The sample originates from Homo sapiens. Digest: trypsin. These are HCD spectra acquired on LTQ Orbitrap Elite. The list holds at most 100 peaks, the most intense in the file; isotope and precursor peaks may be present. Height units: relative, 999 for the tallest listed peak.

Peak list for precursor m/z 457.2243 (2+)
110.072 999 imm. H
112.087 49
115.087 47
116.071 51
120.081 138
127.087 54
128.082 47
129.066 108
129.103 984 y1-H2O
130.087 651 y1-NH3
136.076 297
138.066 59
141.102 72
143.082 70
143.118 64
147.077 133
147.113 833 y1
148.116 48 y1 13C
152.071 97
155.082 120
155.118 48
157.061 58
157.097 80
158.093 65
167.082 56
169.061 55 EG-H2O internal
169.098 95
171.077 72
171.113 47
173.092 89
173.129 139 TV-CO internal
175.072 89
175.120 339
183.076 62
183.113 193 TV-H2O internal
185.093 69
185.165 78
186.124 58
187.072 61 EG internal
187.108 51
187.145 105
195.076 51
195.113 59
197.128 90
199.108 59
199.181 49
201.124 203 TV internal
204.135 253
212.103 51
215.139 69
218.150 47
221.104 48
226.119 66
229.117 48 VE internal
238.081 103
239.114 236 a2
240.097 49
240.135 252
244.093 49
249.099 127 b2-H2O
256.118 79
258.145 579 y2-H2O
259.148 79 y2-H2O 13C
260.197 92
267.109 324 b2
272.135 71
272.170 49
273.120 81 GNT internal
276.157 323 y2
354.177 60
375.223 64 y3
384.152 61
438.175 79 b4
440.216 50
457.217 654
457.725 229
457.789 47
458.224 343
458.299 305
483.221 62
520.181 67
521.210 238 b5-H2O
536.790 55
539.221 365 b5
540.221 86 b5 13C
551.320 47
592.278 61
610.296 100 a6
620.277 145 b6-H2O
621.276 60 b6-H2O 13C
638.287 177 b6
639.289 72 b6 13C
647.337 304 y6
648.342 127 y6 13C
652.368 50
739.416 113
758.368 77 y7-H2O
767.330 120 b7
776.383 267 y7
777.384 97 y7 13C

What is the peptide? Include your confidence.
HEGNTVEK
Confidence: secure
Alternatives: none found

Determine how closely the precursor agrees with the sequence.
The m/z should be 457.2223 in theory, so the error is +4.3 ppm.

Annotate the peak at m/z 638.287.
The identity of the m/z 638.287 peak is b6: the first 6 residues (HEGNTV), charge 1+.

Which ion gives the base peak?
The ion at m/z 110.072 is imm. H, corresponding to the immonium ion of histidine.